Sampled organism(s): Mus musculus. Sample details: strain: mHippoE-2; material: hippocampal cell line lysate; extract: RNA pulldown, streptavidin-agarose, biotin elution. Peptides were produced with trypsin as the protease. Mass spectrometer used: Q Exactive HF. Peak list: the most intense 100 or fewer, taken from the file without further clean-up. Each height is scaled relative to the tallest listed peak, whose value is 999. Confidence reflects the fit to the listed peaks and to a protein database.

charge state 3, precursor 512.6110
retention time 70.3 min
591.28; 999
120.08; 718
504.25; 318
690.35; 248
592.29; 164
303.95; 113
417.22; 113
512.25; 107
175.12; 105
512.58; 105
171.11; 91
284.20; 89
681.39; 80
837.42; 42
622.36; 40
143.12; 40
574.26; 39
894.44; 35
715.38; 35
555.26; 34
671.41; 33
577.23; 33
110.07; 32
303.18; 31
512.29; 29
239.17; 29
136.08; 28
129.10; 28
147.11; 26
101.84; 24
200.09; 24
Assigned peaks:
| m/z | ion |
|---|---|
| 120.08 | F immonium |
| 143.12 | a2 |
| 171.11 | b2 |
| 175.12 | y1 |
| 284.20 | b3 |
| 303.18 | y2 |
| 417.22 | y3 |
| 504.25 | y4 |
| 574.26 | y5-NH3 |
| 591.28 | y5 |
| 592.29 | y5 13C |
| 681.39 | b8-H2O |
| 690.35 | y6 |
| 837.42 | y7 |
| 894.44 | y8 |
Top hit: LGLLGTSGFVSSNQR
Match confidence: near certain
Mass error: +0.5 ppm; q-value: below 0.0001; Measured neutral mass: 1534.811 Da